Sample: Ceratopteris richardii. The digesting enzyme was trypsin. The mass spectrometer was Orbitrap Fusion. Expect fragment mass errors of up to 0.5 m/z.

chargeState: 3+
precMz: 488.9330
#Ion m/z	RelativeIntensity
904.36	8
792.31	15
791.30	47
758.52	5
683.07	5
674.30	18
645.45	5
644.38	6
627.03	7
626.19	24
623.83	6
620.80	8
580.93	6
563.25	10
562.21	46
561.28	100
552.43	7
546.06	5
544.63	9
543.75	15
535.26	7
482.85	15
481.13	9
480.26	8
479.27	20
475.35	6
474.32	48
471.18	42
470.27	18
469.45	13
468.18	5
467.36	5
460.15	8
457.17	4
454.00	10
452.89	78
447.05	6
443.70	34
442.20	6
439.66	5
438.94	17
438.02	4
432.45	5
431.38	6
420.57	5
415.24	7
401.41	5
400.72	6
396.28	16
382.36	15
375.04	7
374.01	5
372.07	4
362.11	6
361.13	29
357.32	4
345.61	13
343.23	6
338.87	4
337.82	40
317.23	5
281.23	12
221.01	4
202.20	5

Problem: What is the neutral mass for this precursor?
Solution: 1463.777 Da [(m/z − 1.00728) × 3].

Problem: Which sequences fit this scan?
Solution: TIKDEGFISLWR
Match probability: 99%

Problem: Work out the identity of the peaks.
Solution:
- 281.23: y4 2+
- 337.82: y5 2+
- 361.13: y2
- 362.11: y2 iso1
- 396.28: b7 2+
- 439.66: y7 2+
- 443.70: b8-H2O 2+
- 452.89: b8 2+
- 457.17: y3-NH3
- 474.32: y3
- 475.35: y3 iso1
- 482.85: precursor-H2O 3+
- 543.75: b10-H2O 2+
- 561.28: y4
- 562.21: y4 iso1
- 626.19: y10 2+ or b6-H2O
- 644.38: b6
- 674.30: y5
- 791.30: b7
- 792.31: b7 iso1
- 904.36: b8

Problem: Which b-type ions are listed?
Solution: b6, b7 and b8.

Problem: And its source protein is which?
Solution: ADP/ATP translocase (KP509_29G075000, A0A8T2RA63), residues 162 to 173.

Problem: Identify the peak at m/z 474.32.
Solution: Peak m/z 474.32 -> y3: the last 3 residues (LWR), charge 1+.